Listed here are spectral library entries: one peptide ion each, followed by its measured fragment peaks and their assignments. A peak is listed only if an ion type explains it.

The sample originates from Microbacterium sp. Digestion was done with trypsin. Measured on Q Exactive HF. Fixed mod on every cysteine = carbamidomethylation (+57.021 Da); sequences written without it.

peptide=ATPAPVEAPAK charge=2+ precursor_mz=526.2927
74.06 25 imm T
129.10 29 y1-H2O
141.10 575 int PA-CO
145.10 245 a2
147.11 67 y1
169.10 661 int PA
169.13 143 int PV-CO
173.09 225 b2
197.13 88 int PV
252.13 57 b3-H2O
270.14 20 b3
297.19 17 y3-H2O
315.20 260 y3
326.17 69 int PVE
356.21 363 y7++
365.22 18 int PAPV
386.24 124 y4
391.72 25 y8++
397.21 125 int APVE
440.25 72 y9++
515.28 159 y5
537.30 20 b6
565.30 53 int PAPVEA
614.35 98 y6
711.40 999 y7
782.44 121 y8
879.49 211 y9
Confidence: near certain